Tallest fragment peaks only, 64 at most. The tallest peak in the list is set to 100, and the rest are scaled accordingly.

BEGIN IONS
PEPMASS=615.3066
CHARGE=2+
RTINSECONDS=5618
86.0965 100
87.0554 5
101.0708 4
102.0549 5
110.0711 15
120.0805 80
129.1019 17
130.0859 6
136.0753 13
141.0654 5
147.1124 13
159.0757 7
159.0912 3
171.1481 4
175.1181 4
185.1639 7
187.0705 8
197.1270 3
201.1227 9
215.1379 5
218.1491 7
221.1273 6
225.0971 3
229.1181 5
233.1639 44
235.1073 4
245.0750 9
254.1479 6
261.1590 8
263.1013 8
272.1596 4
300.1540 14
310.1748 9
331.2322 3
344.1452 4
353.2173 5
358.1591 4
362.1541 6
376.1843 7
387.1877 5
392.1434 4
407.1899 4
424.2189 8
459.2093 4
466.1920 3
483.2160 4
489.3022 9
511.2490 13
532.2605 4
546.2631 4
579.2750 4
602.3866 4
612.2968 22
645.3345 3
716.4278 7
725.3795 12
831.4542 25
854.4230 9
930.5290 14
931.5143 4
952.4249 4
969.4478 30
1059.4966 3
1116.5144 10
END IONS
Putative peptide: LFDELTSNYK (99%)
Theoretical neutral mass: 1228.5976 Da; Error: +0.9 ppm; Backbone bonds with an ion: 9 of 9; Protein match: Serine/threonine protein phosphatase 2A regulatory subunit (MEDL_34113, A0A8S3SV87); Location: 417-426; Taxon: Mytilus edulis
Fragment annotation: 147.1124 -> y1, 310.1748 -> y2, 424.2189 -> y3, 511.2490 -> y4, 612.2968 -> y5, 725.3795 -> y6, 854.4230 -> y7, 969.4478 -> y8, 1116.5144 -> y9, 261.1590 -> b2, 376.1843 -> b3, 129.1019 -> y1-H2O, 130.0859 -> y1-NH3, 407.1899 -> y3-NH3, 952.4249 -> y8-NH3, 233.1639 -> a2, 197.1270 -> int LT-H2O, 215.1379 -> int LT, 235.1073 -> int FD-CO, 245.0750 -> int DE, 263.1013 -> int FD, 358.1591 -> int DEL, 392.1434 -> int FDE, 459.2093 -> int DELT, 466.1920 -> int TSNY, 86.0965 -> imm. L/I, 87.0554 -> imm. N, 102.0549 -> imm. E, 120.0805 -> imm. F, 136.0753 -> imm. Y

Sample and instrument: The origin of the sample is Mytilus edulis. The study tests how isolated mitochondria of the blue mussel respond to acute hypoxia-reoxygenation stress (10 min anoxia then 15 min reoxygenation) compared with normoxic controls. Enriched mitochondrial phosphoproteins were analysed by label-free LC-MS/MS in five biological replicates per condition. Sample details: material: digestive gland mitochondria; extract: phosphoprotein enrichment; treatment: normoxic control. The peptides result from digestion with trypsin. Measurements were performed with Q Exactive as the instrument.